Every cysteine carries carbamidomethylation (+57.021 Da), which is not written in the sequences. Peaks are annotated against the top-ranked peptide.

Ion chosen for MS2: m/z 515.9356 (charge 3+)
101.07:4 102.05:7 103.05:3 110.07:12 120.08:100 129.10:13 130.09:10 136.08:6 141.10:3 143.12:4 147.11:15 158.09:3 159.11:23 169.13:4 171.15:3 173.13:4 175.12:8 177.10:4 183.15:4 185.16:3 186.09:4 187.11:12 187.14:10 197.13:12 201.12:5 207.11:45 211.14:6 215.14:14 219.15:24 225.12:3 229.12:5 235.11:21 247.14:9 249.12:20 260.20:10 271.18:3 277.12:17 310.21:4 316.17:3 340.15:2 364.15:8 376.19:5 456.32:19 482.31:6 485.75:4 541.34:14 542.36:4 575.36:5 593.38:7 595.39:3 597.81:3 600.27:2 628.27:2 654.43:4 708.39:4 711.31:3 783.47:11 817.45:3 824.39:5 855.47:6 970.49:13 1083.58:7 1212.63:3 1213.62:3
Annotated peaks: y1 = 147.11, y2 = 260.20, y4 = 456.32, y5 = 593.38, y6 = 708.39, y7 = 855.47, y8 = 970.49, y8^2+ = 485.75, y9 = 1083.58, y10 = 1212.63, b2 = 187.11, y1-H2O = 129.10, y1-NH3 = 130.09, y10-H2O^2+ = 597.81, a2 = 159.11, internal-PV-CO = 169.13, internal-PV = 197.13, internal-ID-CO = 201.12, internal-SF-CO = 207.11, internal-ID = 229.12, internal-SF = 235.11, internal-FE-CO = 249.12, internal-FE = 277.12, internal-PVL = 310.21, internal-SFE = 364.15, internal-IDF = 376.19, Imm-E = 102.05, Imm-H = 110.07, Imm-F = 120.08, y10 iso1 = 1213.62
Proposed peptides:
1. VSFEIDFDHPVLK (prob. 0.99)
Theoretical neutral mass: 1544.7875 Da; Bond coverage: 10 of 12; Neutral mass: 1544.785 Da; Residues the ladder does not order: V1-S2, P10-V11

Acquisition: The sample was digested using trypsin. Fragmentation: HCD; instrument: Q Exactive HF.